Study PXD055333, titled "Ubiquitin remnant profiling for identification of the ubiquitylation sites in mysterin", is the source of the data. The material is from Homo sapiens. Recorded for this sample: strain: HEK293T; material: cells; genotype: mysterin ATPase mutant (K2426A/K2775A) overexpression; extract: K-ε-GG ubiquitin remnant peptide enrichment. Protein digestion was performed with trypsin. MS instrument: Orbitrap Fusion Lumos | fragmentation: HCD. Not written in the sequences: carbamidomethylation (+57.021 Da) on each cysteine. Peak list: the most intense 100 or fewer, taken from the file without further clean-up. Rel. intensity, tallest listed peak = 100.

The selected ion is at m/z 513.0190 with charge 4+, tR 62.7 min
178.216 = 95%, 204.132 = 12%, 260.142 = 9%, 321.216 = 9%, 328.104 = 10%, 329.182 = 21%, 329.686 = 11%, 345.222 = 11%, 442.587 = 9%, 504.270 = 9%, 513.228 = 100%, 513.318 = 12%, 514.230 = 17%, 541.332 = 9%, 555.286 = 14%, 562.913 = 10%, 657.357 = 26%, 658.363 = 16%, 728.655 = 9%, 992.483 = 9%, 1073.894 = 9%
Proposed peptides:
- KMPFTEK[GG]IMATPEQVGK (moderate, 80%)
- K[GG]MPFTEKIMATPEQVGK (very weak, 10%)
These differ only in where the modification sits.
Protein: X-ray repair cross-complementing protein 6 (XRCC6, P12956)
Protein positions: 445-461
Organism: Homo sapiens
Precursor neutral mass: 2048.047 Da
Fragment matches, assuming the first:
mz,ion
204.13,y2
260.14,b2
329.18,y6^2
329.69,y6^2+i
504.27,b4
657.36,y6
658.36,y6+i